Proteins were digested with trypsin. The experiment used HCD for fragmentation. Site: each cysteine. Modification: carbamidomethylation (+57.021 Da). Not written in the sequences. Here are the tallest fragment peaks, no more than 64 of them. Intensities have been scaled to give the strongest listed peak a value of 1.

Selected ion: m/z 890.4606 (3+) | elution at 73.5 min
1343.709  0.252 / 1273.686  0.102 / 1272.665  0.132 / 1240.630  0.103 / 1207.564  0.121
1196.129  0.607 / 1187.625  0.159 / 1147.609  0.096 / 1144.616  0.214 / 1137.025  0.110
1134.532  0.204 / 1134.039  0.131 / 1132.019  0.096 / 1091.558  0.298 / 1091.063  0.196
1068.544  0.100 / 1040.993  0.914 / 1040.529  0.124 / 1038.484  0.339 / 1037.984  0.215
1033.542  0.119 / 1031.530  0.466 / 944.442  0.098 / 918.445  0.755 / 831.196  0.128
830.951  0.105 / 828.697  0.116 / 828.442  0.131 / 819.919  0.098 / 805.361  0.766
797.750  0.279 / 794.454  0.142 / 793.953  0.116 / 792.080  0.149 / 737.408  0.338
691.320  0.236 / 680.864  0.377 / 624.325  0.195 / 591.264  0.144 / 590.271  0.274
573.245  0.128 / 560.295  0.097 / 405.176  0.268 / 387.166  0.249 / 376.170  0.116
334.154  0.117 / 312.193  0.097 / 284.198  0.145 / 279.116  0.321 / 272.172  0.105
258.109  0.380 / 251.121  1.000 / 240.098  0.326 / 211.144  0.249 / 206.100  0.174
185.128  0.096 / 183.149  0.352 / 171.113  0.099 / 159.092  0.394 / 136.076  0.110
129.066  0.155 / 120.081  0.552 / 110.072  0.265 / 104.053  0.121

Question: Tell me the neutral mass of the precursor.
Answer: 2668.360 Da, where the mass equals 3 times (m/z − 1.00728).

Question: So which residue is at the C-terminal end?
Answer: R = arginine.

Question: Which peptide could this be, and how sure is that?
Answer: MFPLTEENKHVAQLLLNTGTCPR
Estimated confidence: very strong

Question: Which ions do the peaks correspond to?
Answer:
* 104.053 = imm M
* 110.072 = imm H
* 120.081 = imm F
* 171.113 = int(VA)
* 183.149 = int(PL-CO)
* 211.144 = int(PL)
* 251.121 = a2
* 272.172 = y2
* 279.116 = b2
* 312.193 = int(PLT)
* 376.170 = b3
* 573.245 = y5-NH3
* 590.271 = y5
* 691.320 = y6
* 797.750 = y21³⁺
* 805.361 = y7
* 819.919 = b14²⁺
* 918.445 = y8
* 1031.530 = y9
* 1091.063 = y19²⁺
* 1091.558 = y19²⁺ M+1
* 1144.616 = y10
* 1147.609 = y20²⁺
* 1187.625 = y21-NH3²⁺
* 1196.129 = y21²⁺
* 1272.665 = y11
* 1343.709 = y12